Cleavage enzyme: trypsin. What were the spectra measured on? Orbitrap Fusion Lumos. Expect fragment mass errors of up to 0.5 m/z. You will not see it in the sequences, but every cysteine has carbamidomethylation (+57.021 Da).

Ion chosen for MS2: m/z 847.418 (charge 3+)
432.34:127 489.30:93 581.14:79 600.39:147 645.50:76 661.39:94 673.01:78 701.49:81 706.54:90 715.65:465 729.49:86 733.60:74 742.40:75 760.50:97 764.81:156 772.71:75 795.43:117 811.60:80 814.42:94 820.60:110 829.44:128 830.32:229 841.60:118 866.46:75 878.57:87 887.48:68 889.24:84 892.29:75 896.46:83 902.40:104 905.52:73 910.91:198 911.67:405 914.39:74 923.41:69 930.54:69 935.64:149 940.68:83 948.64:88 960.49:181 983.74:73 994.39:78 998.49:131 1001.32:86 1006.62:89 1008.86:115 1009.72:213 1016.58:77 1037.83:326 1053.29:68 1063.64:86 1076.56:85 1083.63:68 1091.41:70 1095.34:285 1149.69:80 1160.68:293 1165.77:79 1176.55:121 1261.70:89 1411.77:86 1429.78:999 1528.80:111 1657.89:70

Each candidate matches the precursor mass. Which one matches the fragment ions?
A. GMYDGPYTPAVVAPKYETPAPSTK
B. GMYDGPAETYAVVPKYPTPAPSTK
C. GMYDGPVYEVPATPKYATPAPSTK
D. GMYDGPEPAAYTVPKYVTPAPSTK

C; GMYDGPVYEVPATPKYATPAPSTK.

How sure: 99%
Identified fragments:
432.34 y4
581.14 y11++
600.39 y6
701.49 y7
706.54 y14-H2O++
715.65 y14++
764.81 y15++
820.60 y16-H2O++
829.44 y16++
841.60 precursor-H2O+++
910.91 y17++
935.64 y9
960.49 y18++
994.39 b9-H2O
1037.83 y20++
1063.64 y10
1095.34 y21++
1160.68 y11
1176.55 y22++
1261.70 y12
1411.77 y14-H2O
1429.78 y14
1528.80 y15
1657.89 y16